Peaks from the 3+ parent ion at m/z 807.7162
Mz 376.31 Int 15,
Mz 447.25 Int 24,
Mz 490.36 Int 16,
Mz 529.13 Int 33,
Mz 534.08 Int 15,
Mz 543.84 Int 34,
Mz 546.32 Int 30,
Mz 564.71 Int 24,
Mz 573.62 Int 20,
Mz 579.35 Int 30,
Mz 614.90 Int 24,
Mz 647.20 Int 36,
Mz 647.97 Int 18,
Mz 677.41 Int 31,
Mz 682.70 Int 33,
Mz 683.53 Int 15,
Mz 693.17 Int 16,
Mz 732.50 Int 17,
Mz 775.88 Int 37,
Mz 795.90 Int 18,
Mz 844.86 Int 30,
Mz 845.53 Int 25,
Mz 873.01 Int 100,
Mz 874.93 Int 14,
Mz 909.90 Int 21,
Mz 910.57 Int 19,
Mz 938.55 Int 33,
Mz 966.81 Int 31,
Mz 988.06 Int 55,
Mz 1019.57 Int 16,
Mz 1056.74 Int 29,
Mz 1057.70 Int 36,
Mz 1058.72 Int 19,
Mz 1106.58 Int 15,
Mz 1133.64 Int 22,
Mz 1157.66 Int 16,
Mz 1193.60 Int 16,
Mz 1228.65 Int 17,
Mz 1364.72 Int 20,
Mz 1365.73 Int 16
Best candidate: [TMT6plex]-WVNEAQEAASSDNIMVQYH (90%)
Modifications: a TMT 6/10/11-plex tag on the N-terminus
Calculated mass: 2420.1270 Da
Error: -0.1 ppm
Share of listed intensity explained: 46%
Cleavages seen: 9 of 18
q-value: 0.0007
From protein: Coatomer subunit gamma-1 (COPG1, Q9Y678)
Location: 177-195
Species: Homo sapiens
Observed mass: 2420.127 Da
Fragment annotation: 447.25 y3 | 543.84 b7++ | 546.32 y4 | 579.35 b8++ | 614.90 b9++ | 677.41 y5 | 693.17 b11-H2O++ | 873.01 b14++ | 938.55 b15++ | 988.06 b16++ | 1019.57 y8 | 1106.58 y9 | 1133.64 b18++ | 1157.66 b8 | 1193.60 y10 | 1228.65 b9

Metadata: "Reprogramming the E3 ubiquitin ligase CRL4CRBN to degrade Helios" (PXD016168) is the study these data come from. The sample is from Homo sapiens. Sample details: run type: fraction series; strain: Jurkat; material: cells; health: T-cell acute lymphoblastic leukemia cell line; time: 4 hours; tmt channels: vehicle (DMSO) x3, ALV1 1 µM, ALV2 1 µM; fraction: 17. Enzyme: trypsin. For these measurements the instrument was Orbitrap Fusion Lumos and fragmentation was done by CID. The fragment scans are low resolution (about ±0.5 m/z).